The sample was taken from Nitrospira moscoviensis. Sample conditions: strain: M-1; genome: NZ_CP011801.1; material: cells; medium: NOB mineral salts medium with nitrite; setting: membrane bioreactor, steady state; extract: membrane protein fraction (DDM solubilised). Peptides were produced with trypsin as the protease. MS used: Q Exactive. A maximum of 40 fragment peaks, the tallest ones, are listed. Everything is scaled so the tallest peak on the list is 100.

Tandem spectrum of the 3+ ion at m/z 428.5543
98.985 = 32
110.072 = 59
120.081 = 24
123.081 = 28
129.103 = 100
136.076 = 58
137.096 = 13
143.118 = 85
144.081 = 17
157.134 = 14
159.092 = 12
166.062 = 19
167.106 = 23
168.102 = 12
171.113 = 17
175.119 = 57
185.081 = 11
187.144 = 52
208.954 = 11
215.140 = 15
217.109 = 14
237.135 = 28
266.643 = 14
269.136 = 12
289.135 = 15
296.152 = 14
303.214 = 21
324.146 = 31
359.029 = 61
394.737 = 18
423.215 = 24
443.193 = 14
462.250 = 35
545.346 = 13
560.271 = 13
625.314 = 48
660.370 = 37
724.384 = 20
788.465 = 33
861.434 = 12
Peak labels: y1 +R at 175.119 | y4 +GVM at 462.250 | y5 +Y at 625.314 | y6 +V at 724.384 | y7 +H at 861.434 | b2 +VH at 237.135 | b3 +W at 423.215 | b4 +H at 560.271 | y2-NH3 at 289.135 | imm H at 110.072 | imm Y at 136.076 | imm W at 159.092
Best candidate: VHWHVYGVMR
Certainty: 0.99
Mods: none | Chemical formula: C60H86N18O12S | Mass error: +1.4 ppm | Share of listed intensity explained: 34% | Backbone bonds with an ion: 6 of 9 | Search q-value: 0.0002 | Protein: Uncharacterized protein (NITMOv2_0737, A0A0K2G889) | Taxon: Nitrospira moscoviensis | Precursor neutral mass: 1282.641 Da | Residues the ladder does not order: V1-H2, G7-M9